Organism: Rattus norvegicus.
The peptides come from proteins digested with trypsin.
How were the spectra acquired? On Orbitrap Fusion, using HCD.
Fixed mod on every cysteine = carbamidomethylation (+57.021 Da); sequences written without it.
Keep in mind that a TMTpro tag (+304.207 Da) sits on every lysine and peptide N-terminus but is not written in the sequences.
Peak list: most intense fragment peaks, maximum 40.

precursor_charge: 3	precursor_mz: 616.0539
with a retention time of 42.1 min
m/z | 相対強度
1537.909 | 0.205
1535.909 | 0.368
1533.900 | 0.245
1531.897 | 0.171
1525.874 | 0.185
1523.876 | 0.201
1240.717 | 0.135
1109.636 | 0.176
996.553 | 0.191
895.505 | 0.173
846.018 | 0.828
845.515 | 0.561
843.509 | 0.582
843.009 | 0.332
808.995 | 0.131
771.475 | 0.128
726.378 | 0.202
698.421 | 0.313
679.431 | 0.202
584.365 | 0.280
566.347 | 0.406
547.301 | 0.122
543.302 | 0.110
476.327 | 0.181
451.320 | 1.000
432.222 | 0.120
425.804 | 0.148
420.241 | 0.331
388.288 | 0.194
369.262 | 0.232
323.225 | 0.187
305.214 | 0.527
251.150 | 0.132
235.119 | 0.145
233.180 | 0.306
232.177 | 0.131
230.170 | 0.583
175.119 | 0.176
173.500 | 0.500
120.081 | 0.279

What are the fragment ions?
y1 = 451.32, y2 = 566.35, y3 = 679.43, y5 = 895.51, y6 = 996.55, y7 = 1109.64, b1(2+) = 369.26, b2(2+) = 425.80, b3(2+) = 476.33, b5(2+) = 584.37, b7(2+) = 698.42, cleaved tag = 305.21

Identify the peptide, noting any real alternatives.
KLTSELDK (prob. 0.99)

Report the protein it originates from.
Serine/threonine-protein kinase MRCK alpha (Cdc42bpa, O54874), residues 778 to 785.

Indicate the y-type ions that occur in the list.
y1, y2, y3, y5, y6 and y7.

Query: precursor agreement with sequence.
Using the theoretical m/z of 616.0537, one obtains an error of +0.3 ppm.

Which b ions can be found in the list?
b1, b2, b3, b5 and b7.